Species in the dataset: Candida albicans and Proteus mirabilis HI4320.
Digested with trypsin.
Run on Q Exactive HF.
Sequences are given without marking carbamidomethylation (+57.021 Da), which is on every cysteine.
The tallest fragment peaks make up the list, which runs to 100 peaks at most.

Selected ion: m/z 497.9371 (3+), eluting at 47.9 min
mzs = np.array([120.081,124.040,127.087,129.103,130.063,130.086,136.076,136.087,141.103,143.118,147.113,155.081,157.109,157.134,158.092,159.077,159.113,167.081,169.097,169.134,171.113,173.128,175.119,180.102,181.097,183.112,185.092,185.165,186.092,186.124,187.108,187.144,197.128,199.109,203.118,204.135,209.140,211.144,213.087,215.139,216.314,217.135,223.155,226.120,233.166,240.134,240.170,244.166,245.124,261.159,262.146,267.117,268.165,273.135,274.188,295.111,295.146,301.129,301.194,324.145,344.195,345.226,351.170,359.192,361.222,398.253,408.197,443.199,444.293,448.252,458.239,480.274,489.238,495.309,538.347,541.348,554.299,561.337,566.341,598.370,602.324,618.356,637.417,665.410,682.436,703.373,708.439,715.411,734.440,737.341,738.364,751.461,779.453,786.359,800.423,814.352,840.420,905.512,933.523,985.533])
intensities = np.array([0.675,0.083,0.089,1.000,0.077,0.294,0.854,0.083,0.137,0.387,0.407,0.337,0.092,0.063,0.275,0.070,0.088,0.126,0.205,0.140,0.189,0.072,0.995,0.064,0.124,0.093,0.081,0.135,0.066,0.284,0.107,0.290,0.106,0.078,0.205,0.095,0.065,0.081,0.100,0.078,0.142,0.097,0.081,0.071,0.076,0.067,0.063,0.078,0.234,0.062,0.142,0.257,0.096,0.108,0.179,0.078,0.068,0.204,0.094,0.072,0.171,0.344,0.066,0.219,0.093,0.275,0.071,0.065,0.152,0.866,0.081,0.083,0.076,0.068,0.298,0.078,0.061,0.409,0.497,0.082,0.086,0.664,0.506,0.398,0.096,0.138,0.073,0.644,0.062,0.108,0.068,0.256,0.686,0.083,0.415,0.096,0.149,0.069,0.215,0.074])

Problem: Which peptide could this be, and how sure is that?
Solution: M[+15.9949]FIVGKPTIQGER, almost certain, 99%

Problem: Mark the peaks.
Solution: 120.081 imm F | 157.109 y1-H2O | 158.092 y1-NH3 | 175.119 y1 | 181.097 y3 2+ | 245.124 y4 2+ | 267.117 a2 | 295.111 b2 | 344.195 b3-CH4SO | 408.197 b3 | 489.238 y4 | 602.324 y5 | 703.373 y6 | 800.423 y7 | 985.533 y9
Apparently also in the isolation window: QMLHTGYHYQEGPVAVR [z=4] - 274.188 y2 | 345.226 y3 | 444.293 y4 | 541.348 y5 | 598.370 y6